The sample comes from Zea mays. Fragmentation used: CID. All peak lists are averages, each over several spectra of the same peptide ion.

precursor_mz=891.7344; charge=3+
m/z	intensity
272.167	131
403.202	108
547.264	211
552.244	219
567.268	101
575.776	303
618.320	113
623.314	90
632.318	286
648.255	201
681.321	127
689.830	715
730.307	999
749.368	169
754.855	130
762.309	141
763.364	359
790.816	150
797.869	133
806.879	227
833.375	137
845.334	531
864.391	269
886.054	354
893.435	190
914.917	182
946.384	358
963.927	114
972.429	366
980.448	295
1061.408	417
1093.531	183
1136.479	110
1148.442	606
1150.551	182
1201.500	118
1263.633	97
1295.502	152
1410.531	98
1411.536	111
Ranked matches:
* NTAHQPPSFLGLDFSDTDPDDMPR | 0.99
Formula: C115H169N31O41S
Explained intensity: 94%
Residues whose order the peaks leave open: N1-Q5, P6-S8, P19-D21, P23-R24
Annotation:
272.167	131	y2
403.202	108	y3
547.264	211	b10 2+
552.244	219	b5
567.268	101	b11-NH3 2+
575.776	303	b11 2+
618.320	113	unassigned
623.314	90	b12-H2O 2+
632.318	286	b12 2+
648.255	201	y11 2+
681.321	127	b13-NH3 2+
689.830	715	b13 2+
730.307	999	y6
749.368	169	unassigned
754.855	130	b14-NH3 2+
762.309	141	y13 2+
763.364	359	b14 2+
790.816	150	y14 2+
797.869	133	b15-H2O 2+
806.879	227	b15 2+
833.375	137	b8
845.334	531	y7
864.391	269	b16 2+
886.054	354	prec-NH3 3+
893.435	190	unassigned
914.917	182	b17 2+
946.384	358	y8
963.927	114	b18-NH3 2+
972.429	366	b18 2+
980.448	295	b9
1061.408	417	y9
1093.531	183	b10
1136.479	110	unassigned
1148.442	606	y10
1150.551	182	b11
1201.500	118	b22 2+
1263.633	97	b12
1295.502	152	y11
1410.531	98	y12
1411.536	111	y12 13C